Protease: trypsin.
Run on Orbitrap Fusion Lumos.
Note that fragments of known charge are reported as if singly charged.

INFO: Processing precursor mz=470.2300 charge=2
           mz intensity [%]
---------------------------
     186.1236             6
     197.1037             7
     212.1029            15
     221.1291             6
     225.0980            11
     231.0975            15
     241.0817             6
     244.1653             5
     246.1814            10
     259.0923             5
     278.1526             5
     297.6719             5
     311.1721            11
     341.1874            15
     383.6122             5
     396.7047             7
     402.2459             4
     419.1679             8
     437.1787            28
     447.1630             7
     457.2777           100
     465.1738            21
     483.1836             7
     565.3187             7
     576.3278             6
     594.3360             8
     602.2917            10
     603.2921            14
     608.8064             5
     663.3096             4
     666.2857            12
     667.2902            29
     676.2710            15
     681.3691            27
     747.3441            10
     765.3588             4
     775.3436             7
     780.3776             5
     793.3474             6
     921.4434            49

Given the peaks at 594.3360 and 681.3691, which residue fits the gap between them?
gap=87.0331; residue=serine (S); residue mass=87.0320

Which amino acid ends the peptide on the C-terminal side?
It is lysine (K).

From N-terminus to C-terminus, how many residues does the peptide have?
It contains 8 residues.

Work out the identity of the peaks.
197.1037: int(SH-CO)
212.1029: int(PN)
225.0980: int(SH)
231.0975: a2
241.0817: b2-H2O
246.1814: y2
259.0923: b2
297.6719: y5++
311.1721: int(PNV)
341.1874: y6++
396.7047: y7-H2O++
457.2777: y4
465.1738: b4-H2O
483.1836: b4
594.3360: y5
676.2710: b6-H2O
681.3691: y6
765.3588: a7
775.3436: b7-H2O
793.3474: b7

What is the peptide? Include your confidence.
EESHPNVK 0.99

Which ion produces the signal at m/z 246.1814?
The peak at m/z 246.1814 is y2: the last 2 residues (VK), charge 1+.

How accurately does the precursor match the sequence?
The m/z calculates to 470.2302, so the error is -0.3 ppm.

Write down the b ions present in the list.
b2, b4 and b7.